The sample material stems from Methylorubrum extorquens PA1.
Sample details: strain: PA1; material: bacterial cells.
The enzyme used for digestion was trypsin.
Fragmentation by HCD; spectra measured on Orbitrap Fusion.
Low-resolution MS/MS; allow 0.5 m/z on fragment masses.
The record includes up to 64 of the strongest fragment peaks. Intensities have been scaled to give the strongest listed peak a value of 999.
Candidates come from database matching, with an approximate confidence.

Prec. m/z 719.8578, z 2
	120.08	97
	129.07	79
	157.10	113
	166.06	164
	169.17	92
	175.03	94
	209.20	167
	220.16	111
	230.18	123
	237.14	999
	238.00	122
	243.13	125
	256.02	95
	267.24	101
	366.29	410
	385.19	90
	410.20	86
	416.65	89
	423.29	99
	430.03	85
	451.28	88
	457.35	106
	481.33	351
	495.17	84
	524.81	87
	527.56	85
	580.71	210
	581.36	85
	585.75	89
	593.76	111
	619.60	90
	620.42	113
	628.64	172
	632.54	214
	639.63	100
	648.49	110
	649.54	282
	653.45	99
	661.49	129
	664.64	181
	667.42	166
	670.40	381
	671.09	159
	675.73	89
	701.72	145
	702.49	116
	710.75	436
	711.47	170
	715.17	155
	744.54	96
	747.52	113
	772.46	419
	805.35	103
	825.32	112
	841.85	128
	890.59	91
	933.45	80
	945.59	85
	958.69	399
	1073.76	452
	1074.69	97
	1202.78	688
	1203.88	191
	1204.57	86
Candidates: {"VHEDWGSTPAAIR": "99%"}
Formula: C63H95N19O20
Precursor error: +0.7 ppm
Matched intensity: 52%
Source protein: Urease subunit alpha (ureC, A0A1S1P8W5)
Taxon: Methylorubrum extorquens
Observed mass: 1437.701 Da
Ions assigned:
175.03	y1
209.20	a2
237.14	b2
366.29	b3
481.33	b4
527.56	y5
628.64	y6
649.54	b5-H2O
667.42	b5
670.40	y12^2
710.75	prec-H2O^2
772.46	y8
958.69	y9
1073.76	y10
1074.69	y10 iso1
1202.78	y11
1203.88	y11 iso1